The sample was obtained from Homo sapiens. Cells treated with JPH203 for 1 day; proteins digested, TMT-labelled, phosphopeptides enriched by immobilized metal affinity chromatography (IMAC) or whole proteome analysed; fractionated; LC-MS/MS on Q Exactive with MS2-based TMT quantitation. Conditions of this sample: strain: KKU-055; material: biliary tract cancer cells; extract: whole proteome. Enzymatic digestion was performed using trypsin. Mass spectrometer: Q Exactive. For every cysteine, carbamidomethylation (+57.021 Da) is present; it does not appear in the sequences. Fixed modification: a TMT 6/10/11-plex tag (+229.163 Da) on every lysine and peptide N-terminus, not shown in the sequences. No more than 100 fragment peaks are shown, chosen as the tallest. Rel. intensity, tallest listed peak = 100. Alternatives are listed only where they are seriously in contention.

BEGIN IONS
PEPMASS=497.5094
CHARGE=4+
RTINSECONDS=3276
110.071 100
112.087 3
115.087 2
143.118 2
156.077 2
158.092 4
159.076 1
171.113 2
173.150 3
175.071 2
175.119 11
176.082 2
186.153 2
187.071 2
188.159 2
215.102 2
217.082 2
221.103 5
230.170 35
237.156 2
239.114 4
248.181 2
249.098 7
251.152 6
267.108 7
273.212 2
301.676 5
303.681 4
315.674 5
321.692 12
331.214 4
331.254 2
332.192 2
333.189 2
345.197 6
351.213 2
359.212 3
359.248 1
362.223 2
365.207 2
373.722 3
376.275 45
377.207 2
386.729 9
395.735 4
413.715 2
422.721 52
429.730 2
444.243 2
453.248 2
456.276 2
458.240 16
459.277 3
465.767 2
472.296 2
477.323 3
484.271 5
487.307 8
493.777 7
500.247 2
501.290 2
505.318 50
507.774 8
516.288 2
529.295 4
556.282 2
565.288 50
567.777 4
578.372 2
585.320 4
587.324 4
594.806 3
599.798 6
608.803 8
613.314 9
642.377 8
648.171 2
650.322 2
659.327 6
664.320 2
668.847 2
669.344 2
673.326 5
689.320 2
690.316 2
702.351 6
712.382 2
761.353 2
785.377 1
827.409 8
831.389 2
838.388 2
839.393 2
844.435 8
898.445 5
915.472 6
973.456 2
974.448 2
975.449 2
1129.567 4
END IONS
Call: DREVN[Deamidated]AVDSEHEK
Estimated confidence: 99%
Could also be: none
PTMs: deamidation on N5
Formula: C77[13C]8H137N21[15N]2O31
Theoretical neutral mass: 1986.0060 Da
Precursor error: +1.3 ppm
Explained intensity: 75%
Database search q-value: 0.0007
Organism: Homo sapiens
Residues the ladder does not order: none
What each peak is: 110.071 is imm. H, 112.087 is imm. R-NH3, 143.118 is internal AV-CO, 159.076 is internal N[Deamidated]A-CO, 171.113 is internal AV, 187.071 is internal N[Deamidated]A, 215.102 is internal VN[Deamidated], 217.082 is internal SE, 230.170 is cleaved tag, 239.114 is internal EH-CO, 249.098 is internal EH-H2O, 251.152 is b2++, 267.108 is internal EH, 315.674 is b3++, 321.692 is y3++, 345.197 is b1, 359.248 is y1-NH3, 365.207 is b4++, 376.275 is y1, 377.207 is y4-H2O++, 413.715 is b5-H2O++, 422.721 is b5++, 429.730 is y5++, 458.240 is b6++, 484.271 is b2-NH3, 487.307 is y2-H2O, 500.247 is internal REVN[Deamidated], 505.318 is y2, 507.774 is b7++, 556.282 is b8-H2O++, 565.288 is b8++, 599.798 is b9-H2O++, 608.803 is b9++, 613.314 is b3-NH3, 642.377 is y3, 664.320 is b10-H2O++, 673.326 is b10++, 712.382 is b4-NH3, 827.409 is b5-NH3, 844.435 is b5, 898.445 is b6-NH3, 915.472 is b6, 1129.567 is b8